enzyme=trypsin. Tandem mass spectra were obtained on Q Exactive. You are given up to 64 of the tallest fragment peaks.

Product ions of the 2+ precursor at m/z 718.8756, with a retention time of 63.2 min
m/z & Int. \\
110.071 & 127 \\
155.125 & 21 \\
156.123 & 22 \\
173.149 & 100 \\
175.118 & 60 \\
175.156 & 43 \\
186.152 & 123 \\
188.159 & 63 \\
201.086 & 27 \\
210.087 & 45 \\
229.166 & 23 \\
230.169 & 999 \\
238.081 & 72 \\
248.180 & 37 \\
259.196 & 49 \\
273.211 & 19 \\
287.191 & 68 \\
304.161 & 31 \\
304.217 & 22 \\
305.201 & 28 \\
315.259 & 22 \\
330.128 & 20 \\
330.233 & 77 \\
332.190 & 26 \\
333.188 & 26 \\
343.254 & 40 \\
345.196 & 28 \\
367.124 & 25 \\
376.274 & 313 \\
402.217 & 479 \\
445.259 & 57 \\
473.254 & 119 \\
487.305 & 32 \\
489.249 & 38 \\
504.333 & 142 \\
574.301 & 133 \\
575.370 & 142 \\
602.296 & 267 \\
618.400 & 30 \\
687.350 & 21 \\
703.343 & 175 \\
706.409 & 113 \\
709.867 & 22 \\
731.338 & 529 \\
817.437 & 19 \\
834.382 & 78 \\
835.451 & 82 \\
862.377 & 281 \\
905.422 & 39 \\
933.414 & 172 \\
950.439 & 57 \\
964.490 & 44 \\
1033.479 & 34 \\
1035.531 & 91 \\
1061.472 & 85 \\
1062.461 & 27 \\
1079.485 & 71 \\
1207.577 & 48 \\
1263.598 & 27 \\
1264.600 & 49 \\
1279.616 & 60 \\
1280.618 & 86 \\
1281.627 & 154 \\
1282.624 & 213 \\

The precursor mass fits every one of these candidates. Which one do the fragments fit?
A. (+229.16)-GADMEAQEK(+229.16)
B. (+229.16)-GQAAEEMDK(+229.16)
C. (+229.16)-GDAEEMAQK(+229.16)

C.

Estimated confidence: 99%
Fragment matches: 230.169 whole tag, 731.338 b5, 402.217 b2, 376.274 y1, 862.377 b6, 602.296 b4, 703.343 a5, 933.414 b7, 575.370 y3, 504.333 y2, 574.301 a4, 473.254 b3, 706.409 y4, 1035.531 y7, 1061.472 b8, 835.451 y5, 834.382 a6, 287.191 b1, 445.259 a3, 259.196 a1, 964.490 y6, 905.422 a7, 1033.479 a8, 487.305 y2-NH3, 345.196 y4-NH3++, 201.086 internal AE, 709.867 prec-H2O++, 330.128 internal AEE, 817.437 y5-H2O